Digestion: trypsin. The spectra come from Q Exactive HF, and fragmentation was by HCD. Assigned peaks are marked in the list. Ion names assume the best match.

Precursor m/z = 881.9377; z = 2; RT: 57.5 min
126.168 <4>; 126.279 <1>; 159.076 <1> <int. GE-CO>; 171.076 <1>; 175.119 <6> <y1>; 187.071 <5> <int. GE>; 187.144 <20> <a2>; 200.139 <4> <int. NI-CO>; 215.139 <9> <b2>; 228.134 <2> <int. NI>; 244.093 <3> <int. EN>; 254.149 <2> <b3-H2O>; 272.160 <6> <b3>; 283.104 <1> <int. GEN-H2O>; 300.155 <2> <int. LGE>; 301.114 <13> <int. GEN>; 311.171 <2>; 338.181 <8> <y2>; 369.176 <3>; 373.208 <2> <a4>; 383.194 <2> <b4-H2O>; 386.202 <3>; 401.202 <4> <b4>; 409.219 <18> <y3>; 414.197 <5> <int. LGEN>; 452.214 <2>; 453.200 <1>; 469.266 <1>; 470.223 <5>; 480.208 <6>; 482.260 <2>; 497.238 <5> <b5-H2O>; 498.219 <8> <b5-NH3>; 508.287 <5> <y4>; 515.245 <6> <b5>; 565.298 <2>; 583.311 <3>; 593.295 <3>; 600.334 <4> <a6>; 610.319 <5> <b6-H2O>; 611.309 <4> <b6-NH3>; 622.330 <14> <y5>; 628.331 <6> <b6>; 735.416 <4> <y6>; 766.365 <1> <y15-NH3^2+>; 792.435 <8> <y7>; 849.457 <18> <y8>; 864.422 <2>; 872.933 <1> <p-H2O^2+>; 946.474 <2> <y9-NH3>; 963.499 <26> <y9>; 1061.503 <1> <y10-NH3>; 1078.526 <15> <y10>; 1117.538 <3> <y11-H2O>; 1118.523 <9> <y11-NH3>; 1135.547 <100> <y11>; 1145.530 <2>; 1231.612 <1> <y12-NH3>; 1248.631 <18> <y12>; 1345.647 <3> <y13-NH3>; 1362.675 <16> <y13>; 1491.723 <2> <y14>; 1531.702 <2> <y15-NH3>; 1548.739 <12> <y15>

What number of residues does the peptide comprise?
17 amino acid residues.

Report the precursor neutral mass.
1761.861 Da [(m/z − 1.00728) × 2].

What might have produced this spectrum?
1. TLGENIGDNGGINVAYR [99%]

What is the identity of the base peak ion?
The peak at m/z 1135.547 comes from y11, that is, the last 11 residues (GDNGGINVAYR), charge 1+.